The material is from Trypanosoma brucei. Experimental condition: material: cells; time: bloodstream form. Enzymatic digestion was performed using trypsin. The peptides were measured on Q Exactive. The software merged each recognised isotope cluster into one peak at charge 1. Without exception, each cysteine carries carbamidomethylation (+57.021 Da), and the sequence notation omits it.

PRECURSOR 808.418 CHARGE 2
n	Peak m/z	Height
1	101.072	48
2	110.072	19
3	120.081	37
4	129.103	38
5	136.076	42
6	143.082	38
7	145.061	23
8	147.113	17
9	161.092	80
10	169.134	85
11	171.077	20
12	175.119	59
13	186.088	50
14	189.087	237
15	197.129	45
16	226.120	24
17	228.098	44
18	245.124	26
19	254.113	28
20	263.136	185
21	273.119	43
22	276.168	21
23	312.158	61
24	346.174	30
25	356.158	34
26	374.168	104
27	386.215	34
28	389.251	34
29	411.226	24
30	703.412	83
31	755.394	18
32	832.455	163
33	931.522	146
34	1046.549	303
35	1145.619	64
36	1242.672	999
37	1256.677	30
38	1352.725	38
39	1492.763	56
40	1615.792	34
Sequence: TSGQPVDVETNVLTR 99%
Modified residues: none; Elemental formula: C67H114N20O26; Taxon: Trypanosoma brucei; Order taken from the database: T1-S2, G3-Q4, T10-V12
Explained peaks: 101.072 is imm. Q, 145.061 is internal SG, 161.092 is a2, 169.134 is internal PV-CO, 171.077 is b2-H2O, 175.119 is y1, 186.088 is internal GQ, 189.087 is b2, 197.129 is internal PV, 226.120 is internal QP, 228.098 is b3-H2O, 273.119 is internal SGQ, 276.168 is y2, 312.158 is internal PVD, 346.174 is a4, 356.158 is b4-H2O, 374.168 is b4, 389.251 is y3, 411.226 is internal PVDV, 703.412 is y6, 832.455 is y7, 931.522 is y8, 1046.549 is y9, 1145.619 is y10, 1242.672 is y11, 1352.725 is y12-H2O